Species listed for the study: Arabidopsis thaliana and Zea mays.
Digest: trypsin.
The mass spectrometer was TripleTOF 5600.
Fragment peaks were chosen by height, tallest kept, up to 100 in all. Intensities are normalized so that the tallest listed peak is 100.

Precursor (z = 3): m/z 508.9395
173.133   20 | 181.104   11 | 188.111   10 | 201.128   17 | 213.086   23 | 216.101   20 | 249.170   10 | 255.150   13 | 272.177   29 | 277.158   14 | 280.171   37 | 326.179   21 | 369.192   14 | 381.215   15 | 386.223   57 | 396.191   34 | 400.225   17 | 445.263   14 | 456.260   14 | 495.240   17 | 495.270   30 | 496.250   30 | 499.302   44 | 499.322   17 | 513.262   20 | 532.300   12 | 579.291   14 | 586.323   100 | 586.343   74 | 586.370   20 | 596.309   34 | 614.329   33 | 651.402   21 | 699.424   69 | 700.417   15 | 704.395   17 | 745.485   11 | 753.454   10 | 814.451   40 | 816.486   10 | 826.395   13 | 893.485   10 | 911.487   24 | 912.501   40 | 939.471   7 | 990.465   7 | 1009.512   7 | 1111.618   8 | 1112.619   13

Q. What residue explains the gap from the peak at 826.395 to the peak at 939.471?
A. A gap of 113.076 fits leucine or isoleucine (L/I), residue mass 113.084.

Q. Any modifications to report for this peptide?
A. None.

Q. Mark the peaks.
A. int TV-CO = 173.133; a2 = 188.111; int TV = 201.128; int PD = 213.086; b2 = 216.101; y2-NH3 = 255.150; y2 = 272.177; int PDL = 326.179; y3-NH3 = 369.192; y3 = 386.223; b4-H2O = 396.191; y8++ = 456.260; b5-H2O = 495.270; b5-NH3 = 496.250; y4 = 499.302; b5 = 513.262; y5 = 586.323; b6-H2O = 596.309; b6 = 614.329; y6 = 699.424; y6 13C = 700.417; y7 = 814.451; b8 = 826.395; y8-H2O = 893.485; y8 = 911.487; b9 = 939.471; b10-NH3 = 1009.512; y10 = 1111.618

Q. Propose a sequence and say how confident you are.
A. TNPTVTPDLSINPR
Confidence: 0.99

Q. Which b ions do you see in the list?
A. b2, b5, b6, b8 and b9.